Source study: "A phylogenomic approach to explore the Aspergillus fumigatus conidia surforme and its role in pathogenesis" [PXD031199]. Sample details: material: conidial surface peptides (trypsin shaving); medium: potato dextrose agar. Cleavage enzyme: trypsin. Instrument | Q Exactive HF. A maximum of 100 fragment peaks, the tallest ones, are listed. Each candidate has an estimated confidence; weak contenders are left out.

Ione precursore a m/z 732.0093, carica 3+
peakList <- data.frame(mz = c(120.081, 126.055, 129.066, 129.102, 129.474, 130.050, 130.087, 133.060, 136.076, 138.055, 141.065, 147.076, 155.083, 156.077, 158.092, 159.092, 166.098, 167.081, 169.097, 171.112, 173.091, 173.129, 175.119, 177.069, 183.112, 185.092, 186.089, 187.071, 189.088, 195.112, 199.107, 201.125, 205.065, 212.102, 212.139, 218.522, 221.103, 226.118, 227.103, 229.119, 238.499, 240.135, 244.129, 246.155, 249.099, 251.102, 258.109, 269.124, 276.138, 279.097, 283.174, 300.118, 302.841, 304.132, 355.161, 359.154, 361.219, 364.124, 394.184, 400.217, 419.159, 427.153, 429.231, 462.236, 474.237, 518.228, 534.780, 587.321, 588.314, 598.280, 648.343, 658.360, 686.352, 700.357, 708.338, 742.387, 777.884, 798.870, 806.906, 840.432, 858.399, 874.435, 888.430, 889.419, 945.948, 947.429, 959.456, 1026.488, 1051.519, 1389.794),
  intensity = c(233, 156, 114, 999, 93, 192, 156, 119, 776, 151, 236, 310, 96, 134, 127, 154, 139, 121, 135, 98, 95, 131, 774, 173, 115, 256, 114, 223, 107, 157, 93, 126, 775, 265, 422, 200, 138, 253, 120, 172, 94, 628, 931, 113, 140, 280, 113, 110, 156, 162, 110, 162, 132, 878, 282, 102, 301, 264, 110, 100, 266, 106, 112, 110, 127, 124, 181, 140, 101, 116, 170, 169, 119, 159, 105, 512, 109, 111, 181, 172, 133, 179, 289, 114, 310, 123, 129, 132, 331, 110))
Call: M[Oxidation]GVDYESTLNPNGPGRESVR (confidence 0.99)
Modifications: oxidation on M1 | Calculated mass: 2193.0120 Da | Precursor mass error: -2.7 ppm | Share of listed intensity explained: 42% | Measured neutral mass: 2193.006 Da | Residues the ladder does not order: M1-G2, S7-T8, L9-N10, P11-N12, G13-E17, S18-V19
Marked peaks:
ion	m/z
imm. Y	136.076
b2-CH4SO	141.065
y1-NH3	158.092
y1	175.119
a2	177.069
b2	205.065
int(GPG)	212.102
b3-CH4SO	240.135
int(PNG)	269.124
a3	276.138
b3	304.132
b4-CH4SO	355.161
y3	361.219
b4	419.159
y8++	429.231
b5-CH4SO	518.228
y10++	534.780
y12++	648.343
y6-NH3	686.352
y14++	742.387
y15++	806.906
y8-NH3	840.432
y16++	888.430
y17++	945.948
y10-NH3	1051.519